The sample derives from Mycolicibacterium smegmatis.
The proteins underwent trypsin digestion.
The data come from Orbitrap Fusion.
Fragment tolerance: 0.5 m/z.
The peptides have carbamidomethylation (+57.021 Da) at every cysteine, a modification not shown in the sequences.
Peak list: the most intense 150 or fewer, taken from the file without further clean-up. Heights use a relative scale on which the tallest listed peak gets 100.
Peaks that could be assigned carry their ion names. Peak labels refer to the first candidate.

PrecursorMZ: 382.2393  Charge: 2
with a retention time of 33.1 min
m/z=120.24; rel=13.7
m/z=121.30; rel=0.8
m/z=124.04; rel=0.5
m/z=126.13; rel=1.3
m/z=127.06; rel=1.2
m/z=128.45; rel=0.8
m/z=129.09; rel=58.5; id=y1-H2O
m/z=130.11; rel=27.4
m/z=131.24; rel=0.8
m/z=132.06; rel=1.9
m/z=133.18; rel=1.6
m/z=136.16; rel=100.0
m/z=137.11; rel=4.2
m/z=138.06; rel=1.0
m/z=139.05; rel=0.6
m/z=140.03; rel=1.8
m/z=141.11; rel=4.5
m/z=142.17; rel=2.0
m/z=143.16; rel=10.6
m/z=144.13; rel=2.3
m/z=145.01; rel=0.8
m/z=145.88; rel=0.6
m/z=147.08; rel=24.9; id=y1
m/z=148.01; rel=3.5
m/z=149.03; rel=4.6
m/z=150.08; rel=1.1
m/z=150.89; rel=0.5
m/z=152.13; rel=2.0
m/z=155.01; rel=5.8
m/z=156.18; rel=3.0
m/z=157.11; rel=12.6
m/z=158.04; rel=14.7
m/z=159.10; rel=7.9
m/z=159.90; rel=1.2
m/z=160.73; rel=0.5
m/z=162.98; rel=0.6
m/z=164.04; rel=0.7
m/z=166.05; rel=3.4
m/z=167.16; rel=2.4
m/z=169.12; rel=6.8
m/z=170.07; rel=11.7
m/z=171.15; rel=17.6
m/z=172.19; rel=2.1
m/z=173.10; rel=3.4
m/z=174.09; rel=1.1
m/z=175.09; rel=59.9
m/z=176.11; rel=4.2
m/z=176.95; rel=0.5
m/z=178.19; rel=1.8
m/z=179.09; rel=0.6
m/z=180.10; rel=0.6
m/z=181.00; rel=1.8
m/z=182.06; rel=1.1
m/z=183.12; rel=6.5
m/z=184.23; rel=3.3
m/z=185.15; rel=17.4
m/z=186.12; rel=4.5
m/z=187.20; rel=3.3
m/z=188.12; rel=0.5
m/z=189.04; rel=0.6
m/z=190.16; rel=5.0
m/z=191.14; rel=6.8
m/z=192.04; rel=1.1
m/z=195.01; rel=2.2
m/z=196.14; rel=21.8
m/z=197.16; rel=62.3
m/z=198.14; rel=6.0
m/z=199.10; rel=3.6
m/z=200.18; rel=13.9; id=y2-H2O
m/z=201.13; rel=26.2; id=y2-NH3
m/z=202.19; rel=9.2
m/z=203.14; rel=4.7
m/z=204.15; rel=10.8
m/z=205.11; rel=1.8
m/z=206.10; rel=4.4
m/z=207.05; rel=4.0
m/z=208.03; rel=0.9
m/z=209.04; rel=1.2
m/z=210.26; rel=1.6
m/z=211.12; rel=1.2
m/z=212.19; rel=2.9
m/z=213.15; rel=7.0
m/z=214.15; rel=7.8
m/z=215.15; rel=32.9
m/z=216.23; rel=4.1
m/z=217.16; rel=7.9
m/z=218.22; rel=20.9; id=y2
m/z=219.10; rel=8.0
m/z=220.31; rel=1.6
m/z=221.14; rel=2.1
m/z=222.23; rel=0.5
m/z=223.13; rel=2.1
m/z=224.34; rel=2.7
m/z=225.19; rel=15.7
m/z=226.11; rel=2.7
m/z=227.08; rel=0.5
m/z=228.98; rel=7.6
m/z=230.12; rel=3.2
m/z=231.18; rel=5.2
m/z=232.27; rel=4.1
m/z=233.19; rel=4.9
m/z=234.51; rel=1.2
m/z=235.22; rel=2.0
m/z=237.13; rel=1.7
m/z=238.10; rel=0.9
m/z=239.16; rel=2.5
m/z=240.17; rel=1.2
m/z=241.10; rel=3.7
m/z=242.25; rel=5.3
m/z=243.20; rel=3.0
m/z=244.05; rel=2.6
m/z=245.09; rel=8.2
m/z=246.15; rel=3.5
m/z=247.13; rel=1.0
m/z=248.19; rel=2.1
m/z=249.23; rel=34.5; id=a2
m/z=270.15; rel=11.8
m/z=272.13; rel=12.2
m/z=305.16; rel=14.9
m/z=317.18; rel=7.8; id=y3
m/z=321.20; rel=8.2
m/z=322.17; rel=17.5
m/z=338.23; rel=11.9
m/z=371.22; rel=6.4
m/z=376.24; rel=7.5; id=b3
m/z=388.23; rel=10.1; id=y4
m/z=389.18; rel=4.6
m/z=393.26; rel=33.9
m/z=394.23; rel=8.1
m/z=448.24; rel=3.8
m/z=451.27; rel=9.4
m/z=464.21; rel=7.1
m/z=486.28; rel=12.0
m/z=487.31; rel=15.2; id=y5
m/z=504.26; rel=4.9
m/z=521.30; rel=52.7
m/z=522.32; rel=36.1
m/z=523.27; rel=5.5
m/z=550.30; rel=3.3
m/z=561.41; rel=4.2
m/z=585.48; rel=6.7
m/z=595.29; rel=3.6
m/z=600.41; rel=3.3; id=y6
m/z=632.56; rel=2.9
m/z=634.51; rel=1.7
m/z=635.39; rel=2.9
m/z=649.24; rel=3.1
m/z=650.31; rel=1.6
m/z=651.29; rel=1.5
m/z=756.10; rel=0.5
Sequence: YLVAVAK
Reliability: 0.99
Other contenders: none in contention
Mass error: +0.1 ppm; Share of listed intensity explained: 18%; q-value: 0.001; Taxon: Mycolicibacterium smegmatis; Observed mass: 762.464 Da